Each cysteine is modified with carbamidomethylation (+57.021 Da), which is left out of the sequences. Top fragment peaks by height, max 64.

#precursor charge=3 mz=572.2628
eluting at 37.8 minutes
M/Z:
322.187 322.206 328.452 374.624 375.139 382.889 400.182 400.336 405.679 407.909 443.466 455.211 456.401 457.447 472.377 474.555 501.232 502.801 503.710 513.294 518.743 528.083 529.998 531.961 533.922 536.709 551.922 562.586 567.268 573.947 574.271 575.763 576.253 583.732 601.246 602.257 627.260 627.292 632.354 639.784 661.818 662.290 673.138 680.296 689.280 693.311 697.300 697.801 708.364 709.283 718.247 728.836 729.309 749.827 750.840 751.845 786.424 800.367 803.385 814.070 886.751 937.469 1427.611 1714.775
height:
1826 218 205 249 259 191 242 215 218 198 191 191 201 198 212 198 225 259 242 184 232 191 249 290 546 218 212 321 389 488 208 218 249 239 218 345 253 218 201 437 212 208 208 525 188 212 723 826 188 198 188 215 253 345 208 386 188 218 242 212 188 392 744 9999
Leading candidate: DVANIAGTGVVDQDFR + a calcium ion in place of two protons (+37.947 Da) (site open) (low)
Neutral mass: 1713.767 Da
Fragment ions: {"parent": 1714.78, "y2": 322.19, "y15+++": 533.92, "b4": 400.18, "y15++": 800.37, "y14++": 750.84, "y5": 718.25}

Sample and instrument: Sample organism: Caulobacter vibrioides NA1000. Sample conditions: strain: NA1000; medium: PYE. The peptides result from digestion with trypsin. Measurements were performed with timsTOF Pro as the instrument.